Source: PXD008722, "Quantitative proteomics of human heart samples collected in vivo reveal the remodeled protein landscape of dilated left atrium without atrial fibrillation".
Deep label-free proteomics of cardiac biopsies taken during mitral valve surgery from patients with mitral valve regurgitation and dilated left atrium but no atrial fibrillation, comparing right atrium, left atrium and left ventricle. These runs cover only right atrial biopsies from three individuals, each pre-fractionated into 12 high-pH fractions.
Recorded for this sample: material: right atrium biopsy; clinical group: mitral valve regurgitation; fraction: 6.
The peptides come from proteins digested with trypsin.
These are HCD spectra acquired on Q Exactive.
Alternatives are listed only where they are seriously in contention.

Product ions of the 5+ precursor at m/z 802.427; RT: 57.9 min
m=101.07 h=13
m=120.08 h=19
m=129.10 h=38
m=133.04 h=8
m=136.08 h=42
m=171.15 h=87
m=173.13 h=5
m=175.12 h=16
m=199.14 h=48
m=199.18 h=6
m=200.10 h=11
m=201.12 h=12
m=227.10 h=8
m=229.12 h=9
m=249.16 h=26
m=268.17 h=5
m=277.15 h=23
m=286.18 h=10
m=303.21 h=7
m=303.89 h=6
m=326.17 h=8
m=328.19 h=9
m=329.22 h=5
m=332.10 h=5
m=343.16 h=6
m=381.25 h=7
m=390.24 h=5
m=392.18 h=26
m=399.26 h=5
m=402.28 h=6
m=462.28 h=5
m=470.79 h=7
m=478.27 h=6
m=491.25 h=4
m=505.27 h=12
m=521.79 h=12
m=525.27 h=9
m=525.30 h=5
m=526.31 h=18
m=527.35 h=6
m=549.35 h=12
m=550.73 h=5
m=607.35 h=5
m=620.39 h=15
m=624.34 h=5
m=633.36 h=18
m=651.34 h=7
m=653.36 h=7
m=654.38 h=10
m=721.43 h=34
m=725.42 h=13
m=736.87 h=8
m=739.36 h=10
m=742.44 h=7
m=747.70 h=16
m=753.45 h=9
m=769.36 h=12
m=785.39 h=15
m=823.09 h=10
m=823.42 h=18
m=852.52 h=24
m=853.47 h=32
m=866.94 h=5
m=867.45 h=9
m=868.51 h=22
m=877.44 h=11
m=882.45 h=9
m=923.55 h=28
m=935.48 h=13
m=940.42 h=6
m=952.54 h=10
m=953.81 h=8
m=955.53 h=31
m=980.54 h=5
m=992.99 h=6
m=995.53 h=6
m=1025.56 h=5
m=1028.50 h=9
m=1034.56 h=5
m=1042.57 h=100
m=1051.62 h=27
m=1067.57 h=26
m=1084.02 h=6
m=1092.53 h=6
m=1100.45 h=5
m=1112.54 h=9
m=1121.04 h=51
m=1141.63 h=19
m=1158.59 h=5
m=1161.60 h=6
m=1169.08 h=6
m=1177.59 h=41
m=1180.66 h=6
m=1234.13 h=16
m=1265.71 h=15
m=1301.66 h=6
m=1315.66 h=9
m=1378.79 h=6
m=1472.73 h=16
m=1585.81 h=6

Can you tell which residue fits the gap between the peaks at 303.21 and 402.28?
The observed gap, 99.07, agrees with the residue mass of valine (V), 99.07.

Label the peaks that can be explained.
[(175.12, "y1+"), (303.21, "y2+"), (402.28, "y3+"), (549.35, "y4+"), (620.39, "y5+"), (721.43, "y6+"), (868.51, "y7+"), (955.53, "y8+"), (478.27, "y8++"), (1042.57, "y9+"), (521.79, "y9++"), (1141.63, "y10+"), (1301.66, "y11+"), (651.34, "y11++"), (1472.73, "y13+"), (736.87, "y13++"), (1585.81, "y14+"), (866.94, "y15++"), (935.48, "y16++"), (992.99, "y17++"), (1028.50, "y18++"), (1092.53, "y19++"), (1121.04, "y20++"), (747.70, "y20+++"), (1177.59, "y21++"), (785.39, "y21+++"), (1234.13, "y22++"), (823.09, "y22+++"), (1315.66, "y23++"), (877.44, "y23+++"), (199.14, "b2+"), (286.18, "b3+"), (399.26, "b4+"), (527.35, "b5+"), (753.45, "b7+"), (852.52, "b8+"), (923.55, "b9+"), (462.28, "b9++"), (1051.62, "b10+"), (526.31, "b10++"), (1265.71, "b12+"), (633.36, "b12++"), (1378.79, "b13+"), (1084.02, "y19-NH3++"), (1112.54, "y20-NH3++"), (1169.08, "y21-NH3++"), (268.17, "b3-H2O+"), (381.25, "b4-H2O+"), (171.15, "a2+"), (173.13, "SL-CO internal"), (200.10, "AQ internal"), (201.12, "SL internal"), (227.10, "PE internal"), (229.12, "EV internal"), (249.16, "LY-CO internal"), (277.15, "LY internal"), (326.17, "PEV internal"), (328.19, "VDL internal"), (329.22, "SLK internal"), (332.10, "GNC(+57.02) internal"), (343.16, "QVD internal"), (390.24, "LYI internal"), (392.18, "DLY internal"), (491.25, "VDLY internal"), (505.27, "DLYI internal"), (525.27, "PEVAQ internal"), (624.34, "PEVAQV internal"), (101.07, "Q immonium"), (120.08, "F immonium"), (133.04, "C(cam) immonium"), (136.08, "Y immonium"), (823.42, "y22+++ M+1")]

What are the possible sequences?
VVSLKPEVAQVDLYILGQADHFIGNC(+57.02)VSSFTAFVKR
Est. probability: 99%

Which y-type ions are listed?
y1, y2, y3, y4, y5, y6, y7, y8, y9, y10, y11, y13, y14, y15, y16, y17, y18, y19, y20, y21, y22 and y23.

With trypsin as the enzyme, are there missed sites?
The sequence shows 1: after K35.

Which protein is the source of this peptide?
GDP-fucose protein O-fucosyltransferase 1 (POFUT1, Q9H488), residues 329 to 364.